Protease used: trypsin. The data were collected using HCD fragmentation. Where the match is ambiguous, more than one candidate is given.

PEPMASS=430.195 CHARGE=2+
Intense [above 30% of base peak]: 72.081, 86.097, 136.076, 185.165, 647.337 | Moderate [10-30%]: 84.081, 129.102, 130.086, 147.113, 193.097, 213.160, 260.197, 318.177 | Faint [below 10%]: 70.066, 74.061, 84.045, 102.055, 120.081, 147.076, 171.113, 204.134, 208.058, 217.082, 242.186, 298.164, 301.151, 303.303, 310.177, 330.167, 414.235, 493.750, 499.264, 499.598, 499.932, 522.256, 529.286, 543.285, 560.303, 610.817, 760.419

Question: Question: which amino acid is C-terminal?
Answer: Lysine, K.

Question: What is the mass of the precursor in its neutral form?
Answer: Applying (m/z − 1.00728) × 2 yields 858.375 Da.

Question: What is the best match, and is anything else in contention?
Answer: SSYPDYK
Assignment confidence: 0.90

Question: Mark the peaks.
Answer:
70.07,imm P
84.08,imm K-NH3
129.10,y1-H2O
130.09,y1-NH3
136.08,imm Y
147.08,a2
147.11,y1
310.18,y2
522.26,y4

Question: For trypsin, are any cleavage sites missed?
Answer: Count: 0.

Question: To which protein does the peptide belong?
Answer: Cytoplasmic 60S subunit biogenesis factor ZNF622 (Znf622, Q91VY9), residues 350 to 356; number of other genes with the same peptide: 1.